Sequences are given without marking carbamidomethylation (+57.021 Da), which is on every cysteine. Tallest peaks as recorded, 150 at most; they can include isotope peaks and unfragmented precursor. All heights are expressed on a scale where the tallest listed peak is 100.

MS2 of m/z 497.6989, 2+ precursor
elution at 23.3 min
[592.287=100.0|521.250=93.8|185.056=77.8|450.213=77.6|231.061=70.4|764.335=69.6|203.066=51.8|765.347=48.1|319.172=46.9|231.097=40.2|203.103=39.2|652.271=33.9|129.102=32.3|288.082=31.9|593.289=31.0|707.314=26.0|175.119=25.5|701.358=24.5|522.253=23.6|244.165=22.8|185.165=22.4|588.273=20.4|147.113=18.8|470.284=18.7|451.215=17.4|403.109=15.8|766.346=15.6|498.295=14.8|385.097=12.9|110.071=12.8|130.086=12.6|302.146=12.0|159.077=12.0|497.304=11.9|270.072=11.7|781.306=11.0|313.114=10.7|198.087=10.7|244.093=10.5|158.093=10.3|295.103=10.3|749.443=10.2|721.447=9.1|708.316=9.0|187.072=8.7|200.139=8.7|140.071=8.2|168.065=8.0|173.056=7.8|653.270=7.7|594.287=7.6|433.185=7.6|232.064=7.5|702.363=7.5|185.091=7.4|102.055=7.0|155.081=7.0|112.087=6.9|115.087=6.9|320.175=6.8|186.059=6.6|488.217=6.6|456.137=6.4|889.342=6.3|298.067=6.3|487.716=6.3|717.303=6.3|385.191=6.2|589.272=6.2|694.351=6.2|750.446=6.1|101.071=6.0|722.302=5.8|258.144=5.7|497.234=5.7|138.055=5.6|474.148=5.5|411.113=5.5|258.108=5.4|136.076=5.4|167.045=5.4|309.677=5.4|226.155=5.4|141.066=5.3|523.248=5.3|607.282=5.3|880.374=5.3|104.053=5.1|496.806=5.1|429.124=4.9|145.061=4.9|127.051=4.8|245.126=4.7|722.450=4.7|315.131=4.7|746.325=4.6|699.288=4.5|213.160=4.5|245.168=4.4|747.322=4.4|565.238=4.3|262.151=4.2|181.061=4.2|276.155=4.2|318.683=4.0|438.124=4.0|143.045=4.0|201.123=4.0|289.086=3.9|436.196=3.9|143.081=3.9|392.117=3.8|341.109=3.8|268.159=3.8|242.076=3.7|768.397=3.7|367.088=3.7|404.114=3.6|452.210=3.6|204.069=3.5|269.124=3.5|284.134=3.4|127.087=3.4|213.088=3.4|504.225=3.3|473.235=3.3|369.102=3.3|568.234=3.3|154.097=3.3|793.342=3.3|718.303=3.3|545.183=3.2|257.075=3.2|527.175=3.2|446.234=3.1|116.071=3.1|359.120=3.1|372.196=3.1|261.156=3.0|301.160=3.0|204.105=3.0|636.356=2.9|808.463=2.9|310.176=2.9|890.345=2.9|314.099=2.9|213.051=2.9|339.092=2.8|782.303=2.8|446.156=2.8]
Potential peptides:
1) DDGDAAMGSR (firm)
PTMs: none
Monoisotopic mass: 993.3822 Da
Error: +1.1 ppm
Intensity explained: 50%
Bond coverage: 8 of 9
Order not fixed by the main ion series: none
Fragment ions: y1 175.119; y2 262.151; y3 319.172; y4 450.213; y5 521.250; y6 592.287; y7 707.314; y8 764.335; b2 231.061; b3 288.082; b4 403.109; b5 474.148; b6 545.183; y1-NH3 158.093; y2-NH3 245.126; y3-H2O 301.160; y3-NH3 302.146; y4-NH3 433.185; y5-NH3 504.225; y8-H2O 746.325; b2-H2O 213.051; b3-H2O 270.072; b4-H2O 385.097; b5-H2O 456.137; b6-H2O 527.175; a2 203.066; AA-CO internal 115.087; GS-H2O internal 127.051; AA internal 143.081; GS internal 145.061; DA-CO internal 159.077; DG internal 173.056; DA internal 187.072; GDA internal 244.093; DAA internal 258.108; GDAA internal 315.131; DGDA internal 359.120; imm(M) 104.053; imm(R-NH3) 112.087; a2 isotope 204.069; b2 isotope 232.064; b3 isotope 289.086; y3 isotope 320.175; b4 isotope 404.114; y4 isotope 451.215; y5 isotope 522.253; y6 isotope 593.289; y7 isotope 708.316

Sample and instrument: Sample from Homo sapiens. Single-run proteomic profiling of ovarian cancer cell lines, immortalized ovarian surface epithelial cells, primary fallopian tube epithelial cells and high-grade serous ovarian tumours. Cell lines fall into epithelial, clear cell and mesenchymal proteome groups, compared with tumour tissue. Sample details: material: cell line; strain: SKOV3IP1. The peptides come from proteins digested with trypsin. Fragmentation technique: HCD.